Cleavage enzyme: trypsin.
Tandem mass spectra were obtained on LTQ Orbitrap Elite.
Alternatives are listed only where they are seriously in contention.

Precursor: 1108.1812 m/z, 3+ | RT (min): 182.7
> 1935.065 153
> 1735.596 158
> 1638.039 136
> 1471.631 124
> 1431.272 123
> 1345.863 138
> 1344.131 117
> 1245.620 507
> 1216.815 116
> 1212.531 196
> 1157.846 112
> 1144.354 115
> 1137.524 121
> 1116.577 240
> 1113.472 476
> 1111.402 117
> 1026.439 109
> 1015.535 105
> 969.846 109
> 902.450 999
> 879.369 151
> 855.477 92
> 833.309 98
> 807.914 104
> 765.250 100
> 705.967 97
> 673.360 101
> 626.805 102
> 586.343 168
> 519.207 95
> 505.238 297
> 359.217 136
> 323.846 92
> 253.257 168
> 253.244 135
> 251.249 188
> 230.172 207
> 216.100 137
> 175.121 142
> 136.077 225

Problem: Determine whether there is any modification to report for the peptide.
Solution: Yes - a TMT 6/10/11-plex tag on the N-terminus and carbamidomethylation on C20.

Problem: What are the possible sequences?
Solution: [+229.1629]-ELNSNDLTEVYEQSQMVSFC[+57.0215]VDNSER
Confidence: probable, 90%

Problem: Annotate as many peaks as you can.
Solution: imm(Y) (136.077); y1 (175.121); internal QS (216.100); tag ion (230.172); b1 (359.217); y4 (505.238); b3 (586.343); y7 (879.369); b6 (902.450); b7 (1015.535); y8 (1026.439); y9 (1113.472); b8 (1116.577); y10 (1212.531); b9 (1245.620); y12 (1471.631)

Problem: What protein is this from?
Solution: Vitellogenin domain-containing protein (MGAL_10B068583, A0A8B6DJL7), residues 219 to 244.